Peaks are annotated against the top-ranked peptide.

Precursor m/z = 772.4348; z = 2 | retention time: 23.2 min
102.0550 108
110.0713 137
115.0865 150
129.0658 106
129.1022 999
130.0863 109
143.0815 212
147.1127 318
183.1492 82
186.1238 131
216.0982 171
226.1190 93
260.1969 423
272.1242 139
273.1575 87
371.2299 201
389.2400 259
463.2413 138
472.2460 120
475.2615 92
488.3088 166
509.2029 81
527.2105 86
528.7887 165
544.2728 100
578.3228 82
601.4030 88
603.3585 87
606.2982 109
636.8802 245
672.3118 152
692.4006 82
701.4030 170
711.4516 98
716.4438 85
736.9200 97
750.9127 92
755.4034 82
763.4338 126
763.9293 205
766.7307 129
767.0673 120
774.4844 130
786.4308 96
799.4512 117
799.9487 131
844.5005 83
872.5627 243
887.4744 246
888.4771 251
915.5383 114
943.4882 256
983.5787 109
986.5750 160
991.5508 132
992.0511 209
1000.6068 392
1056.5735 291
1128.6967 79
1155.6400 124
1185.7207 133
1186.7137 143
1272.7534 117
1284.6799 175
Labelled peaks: 147.1127 -> y1, 260.1969 -> y2, 389.2400 -> y3, 488.3088 -> y4, 1000.6068 -> y9, 1128.6967 -> y10, 1185.7207 -> y11, 1272.7534 -> y12, 636.8802 -> y12++, 701.4030 -> y13++, 736.9200 -> y14++, 143.0815 -> b2, 272.1242 -> b3, 544.2728 -> b6, 943.4882 -> b10, 472.2460 -> b10++, 1056.5735 -> b11, 528.7887 -> b11++, 1155.6400 -> b12, 578.3228 -> b12++, 1284.6799 -> b13, 129.1022 -> y1-H2O, 130.0863 -> y1-NH3, 371.2299 -> y3-H2O, 983.5787 -> y9-NH3, 692.4006 -> y13-H2O++, 463.2413 -> b10-H2O++, 115.0865 -> a2, 763.4338 -> prec-H2O++, 763.9293 -> prec-NH3++, 186.1238 -> internal-GK, 273.1575 -> internal-SGK, 102.0550 -> imm E, 1186.7137 -> y11 M+1
Sequence: AAESGKQVTALVELK
Certainty: 90%
Chemical formula: C67H118N18O23; Theoretical neutral mass: 1542.8617 Da; Precursor mass error: -4.3 ppm; Explained intensity: 64%; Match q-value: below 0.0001; Order not shown by the fragments: Q7-A10

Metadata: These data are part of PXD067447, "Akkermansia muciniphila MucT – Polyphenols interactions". The sample derives from Akkermansia muciniphila ATCC BAA-835. Sample details: strain: MucT (ATCC BAA-835); material: cells; medium: basal medium; treatment: vehicle control; time: 21 h. The digesting enzyme was trypsin. Data were collected with HCD fragmentation on Orbitrap Exploris 480.